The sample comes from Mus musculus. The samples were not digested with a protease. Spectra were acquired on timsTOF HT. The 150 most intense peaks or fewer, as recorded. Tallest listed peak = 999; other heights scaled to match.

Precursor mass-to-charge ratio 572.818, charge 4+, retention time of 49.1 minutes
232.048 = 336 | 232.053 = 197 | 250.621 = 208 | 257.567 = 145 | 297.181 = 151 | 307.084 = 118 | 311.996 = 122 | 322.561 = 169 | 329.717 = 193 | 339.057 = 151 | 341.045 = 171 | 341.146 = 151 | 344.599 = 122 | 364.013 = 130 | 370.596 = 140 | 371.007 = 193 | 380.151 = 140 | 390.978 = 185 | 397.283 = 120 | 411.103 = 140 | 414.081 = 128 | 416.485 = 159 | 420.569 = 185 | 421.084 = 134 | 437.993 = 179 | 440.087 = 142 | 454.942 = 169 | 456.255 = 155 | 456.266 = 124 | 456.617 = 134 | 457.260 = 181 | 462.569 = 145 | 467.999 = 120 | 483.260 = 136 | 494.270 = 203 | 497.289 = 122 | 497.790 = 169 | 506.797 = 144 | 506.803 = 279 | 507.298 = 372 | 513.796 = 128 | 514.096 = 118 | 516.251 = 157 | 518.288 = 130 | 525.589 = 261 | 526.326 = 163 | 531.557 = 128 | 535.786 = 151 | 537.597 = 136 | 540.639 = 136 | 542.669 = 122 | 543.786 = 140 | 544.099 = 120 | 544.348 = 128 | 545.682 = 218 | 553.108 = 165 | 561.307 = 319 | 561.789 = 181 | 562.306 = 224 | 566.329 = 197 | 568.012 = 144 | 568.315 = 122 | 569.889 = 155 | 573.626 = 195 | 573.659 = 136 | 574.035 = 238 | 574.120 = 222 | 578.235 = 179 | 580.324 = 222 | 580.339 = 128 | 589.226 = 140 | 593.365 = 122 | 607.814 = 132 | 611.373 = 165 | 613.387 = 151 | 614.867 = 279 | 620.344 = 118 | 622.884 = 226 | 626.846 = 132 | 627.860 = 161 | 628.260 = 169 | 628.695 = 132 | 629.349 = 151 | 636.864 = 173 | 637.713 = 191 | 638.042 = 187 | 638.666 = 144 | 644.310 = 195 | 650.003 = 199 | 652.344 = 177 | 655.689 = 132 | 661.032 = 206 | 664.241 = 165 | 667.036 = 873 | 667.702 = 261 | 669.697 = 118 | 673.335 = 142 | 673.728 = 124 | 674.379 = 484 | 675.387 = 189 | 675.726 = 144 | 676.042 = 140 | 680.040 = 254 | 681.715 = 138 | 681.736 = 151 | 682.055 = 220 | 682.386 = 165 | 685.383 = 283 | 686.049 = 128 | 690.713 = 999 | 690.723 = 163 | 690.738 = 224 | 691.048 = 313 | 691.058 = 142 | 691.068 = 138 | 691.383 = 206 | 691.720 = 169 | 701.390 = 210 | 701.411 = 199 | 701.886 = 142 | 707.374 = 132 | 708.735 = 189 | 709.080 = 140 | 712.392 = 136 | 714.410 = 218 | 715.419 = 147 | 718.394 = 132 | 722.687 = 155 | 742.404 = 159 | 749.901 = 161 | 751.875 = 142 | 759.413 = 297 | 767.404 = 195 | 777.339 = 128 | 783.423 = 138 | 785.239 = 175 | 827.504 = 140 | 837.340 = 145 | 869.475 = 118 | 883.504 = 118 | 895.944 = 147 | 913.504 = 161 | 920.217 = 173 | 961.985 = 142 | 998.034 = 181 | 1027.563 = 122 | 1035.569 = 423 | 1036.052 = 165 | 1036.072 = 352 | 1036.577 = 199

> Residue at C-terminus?
That is threonine (T).

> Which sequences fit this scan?
EETRGVLKVFLENVIRDAVT
Estimated probability: 99%
Also possible: nothing close

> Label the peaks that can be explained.
m/z 456.255: internal-IRDA
m/z 457.260: b8++
m/z 497.790: b9-H2O++
m/z 506.797: b9++
m/z 516.251: b4
m/z 561.307: y5
m/z 562.306: y5 isotope
m/z 568.315: precursor-H2O++++
m/z 580.324: b10++
m/z 627.860: b11-H2O++
m/z 628.695: b16+++
m/z 636.864: b11++
m/z 667.036: b17+++
m/z 674.379: y6
m/z 675.387: y6 isotope
m/z 690.713: b18+++
m/z 691.048: b18+++ isotope
m/z 691.383: b18+++ 2nd isotope
m/z 691.720: b18+++ 3rd isotope
m/z 701.390: b12++
m/z 701.886: b12++ isotope
m/z 749.901: b13-NH3++
m/z 767.404: b7-H2O
m/z 869.475: y8-H2O
m/z 913.504: b8
m/z 1035.569: b18++
m/z 1036.072: b18++ isotope
m/z 1036.577: b18++ 2nd isotope

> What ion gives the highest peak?
m/z 690.713, ion b18+++, the first 18 residues (EETRGVLKVFLENVIRDA), charge 3+.

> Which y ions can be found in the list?
y5 and y6.

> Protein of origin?
Histone H4 (H4c1, P62806), residues 53 to 72 (other genes whose proteins hold it: 2).